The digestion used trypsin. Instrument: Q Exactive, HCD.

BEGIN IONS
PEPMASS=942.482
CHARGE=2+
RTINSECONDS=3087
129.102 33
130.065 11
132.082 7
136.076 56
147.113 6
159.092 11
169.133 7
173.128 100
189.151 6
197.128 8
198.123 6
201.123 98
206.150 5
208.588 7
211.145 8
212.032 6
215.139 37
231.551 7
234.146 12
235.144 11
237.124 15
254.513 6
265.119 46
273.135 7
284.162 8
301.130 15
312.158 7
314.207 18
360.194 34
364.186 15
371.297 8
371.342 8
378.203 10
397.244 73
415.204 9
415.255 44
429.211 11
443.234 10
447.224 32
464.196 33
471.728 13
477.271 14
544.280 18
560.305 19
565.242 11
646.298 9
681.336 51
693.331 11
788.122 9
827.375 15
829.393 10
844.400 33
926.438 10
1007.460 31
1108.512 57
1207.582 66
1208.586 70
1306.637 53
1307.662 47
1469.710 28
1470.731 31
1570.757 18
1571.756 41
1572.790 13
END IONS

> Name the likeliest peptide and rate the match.
SIITYVVTYYHYFSK
Est. probability: 99%

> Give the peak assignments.
m/z 129.10: y_1-H2O+
m/z 136.08: Imm-Y
m/z 147.11: y_1+
m/z 173.13: a_2+
m/z 197.13: internal-IT-H2O
m/z 201.12: b_2+
m/z 215.14: internal-IT
m/z 234.15: y_2+
m/z 237.12: internal-TY-CO
m/z 265.12: internal-TY
m/z 273.14: internal-YH-CO
m/z 301.13: internal-YH
m/z 314.21: b_3+
m/z 360.19: internal-ITY-H2O
m/z 364.19: y_3-NH3+
m/z 378.20: internal-ITY
m/z 397.24: b_4-H2O+
m/z 415.26: b_4+
m/z 464.20: internal-YYH
m/z 477.27: internal-ITYV
m/z 544.28: y_4+
m/z 560.31: b_5-H2O+
m/z 565.24: internal-TYYH
m/z 681.34: y_5+
m/z 827.38: y_6-NH3+
m/z 844.40: y_6+
m/z 1007.46: y_7+
m/z 1108.51: y_8+
m/z 1207.58: y_9+
m/z 1208.59: y_9+ M+1
m/z 1306.64: y_10+
m/z 1469.71: y_11+
m/z 1570.76: y_12+